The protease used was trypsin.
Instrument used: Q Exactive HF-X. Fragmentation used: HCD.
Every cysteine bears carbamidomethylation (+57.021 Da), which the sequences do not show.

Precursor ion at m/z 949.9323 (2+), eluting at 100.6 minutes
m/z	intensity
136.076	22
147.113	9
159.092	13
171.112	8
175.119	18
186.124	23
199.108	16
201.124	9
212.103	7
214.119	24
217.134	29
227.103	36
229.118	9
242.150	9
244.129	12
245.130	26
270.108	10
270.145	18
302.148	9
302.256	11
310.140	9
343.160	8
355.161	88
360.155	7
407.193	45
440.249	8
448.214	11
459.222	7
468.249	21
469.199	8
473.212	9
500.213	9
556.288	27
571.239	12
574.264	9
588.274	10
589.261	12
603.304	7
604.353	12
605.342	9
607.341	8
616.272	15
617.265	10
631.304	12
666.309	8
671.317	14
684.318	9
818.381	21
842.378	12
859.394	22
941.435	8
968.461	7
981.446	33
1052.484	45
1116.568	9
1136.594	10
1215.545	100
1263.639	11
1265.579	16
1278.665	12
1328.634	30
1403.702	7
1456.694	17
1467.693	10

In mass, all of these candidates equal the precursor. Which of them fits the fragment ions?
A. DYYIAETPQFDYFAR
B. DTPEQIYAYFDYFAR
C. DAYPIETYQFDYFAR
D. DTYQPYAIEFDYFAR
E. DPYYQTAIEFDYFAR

Option: B; peptide: DTPEQIYAYFDYFAR. Matched fragment ions of the b and y series: 4 for A, 11 for B, 4 for C, 4 for D and 4 for E.

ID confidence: 99%
Peak labels:
y9: 1215.545
PEQ internal: 355.161
y8: 1052.484
y7: 981.446
y10: 1328.634
y4: 556.288
imm(Y): 136.076
y6: 818.381
PEQI internal: 468.249
y1: 175.119
y11: 1456.694
y5: 671.317
b5: 571.239
b6: 684.318
b6-H2O: 666.309
p-NH3++: 941.435